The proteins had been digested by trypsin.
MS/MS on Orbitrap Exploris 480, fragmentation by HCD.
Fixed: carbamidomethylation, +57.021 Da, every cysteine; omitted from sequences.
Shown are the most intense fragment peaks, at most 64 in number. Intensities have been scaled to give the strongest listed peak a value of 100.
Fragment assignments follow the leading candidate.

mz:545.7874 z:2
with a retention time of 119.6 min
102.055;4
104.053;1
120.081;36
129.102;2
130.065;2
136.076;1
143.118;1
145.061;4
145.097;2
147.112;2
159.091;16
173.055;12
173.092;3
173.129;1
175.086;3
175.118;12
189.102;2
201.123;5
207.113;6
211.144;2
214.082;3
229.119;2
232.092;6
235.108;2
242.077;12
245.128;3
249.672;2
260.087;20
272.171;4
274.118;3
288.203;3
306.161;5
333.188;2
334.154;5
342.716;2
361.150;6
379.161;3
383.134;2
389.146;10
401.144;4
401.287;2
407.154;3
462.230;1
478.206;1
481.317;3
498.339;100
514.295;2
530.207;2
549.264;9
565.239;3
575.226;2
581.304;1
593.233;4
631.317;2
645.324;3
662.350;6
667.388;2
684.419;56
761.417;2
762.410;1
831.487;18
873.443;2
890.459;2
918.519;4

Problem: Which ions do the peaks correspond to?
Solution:
* 175.118 = y(1)
* 288.203 = y(2)
* 401.287 = y(3)
* 498.339 = y(4)
* 249.672 = y(4)²⁺
* 684.419 = y(5)
* 342.716 = y(5)²⁺
* 831.487 = y(6)
* 918.519 = y(7)
* 173.055 = b(2)
* 260.087 = b(3)
* 407.154 = b(4)
* 593.233 = b(5)
* 481.317 = y(4)-NH3
* 667.388 = y(5)-NH3
* 242.077 = b(3)-H2O
* 389.146 = b(4)-H2O
* 575.226 = b(5)-H2O
* 145.061 = a(2)
* 232.092 = a(3)
* 379.161 = a(4)
* 565.239 = a(5)
* 207.113 = internal SF-CO
* 211.144 = internal PL
* 235.108 = internal SF
* 306.161 = internal FW-CO
* 334.154 = internal FW
* 478.206 = internal GSFW
* 120.081 = immonium F
* 159.091 = immonium W

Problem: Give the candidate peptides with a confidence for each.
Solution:
1) DGSFWPLLR	99%
Probably mixed in: TAEPFVVEVLSEASR/3 at m/z 545.29, with b(2) 173.092, y(3) 333.188, y(4) 462.230, y(5) 549.264, b(6) 645.324, y(6) 662.350, y(7) 761.417, y(8) 890.459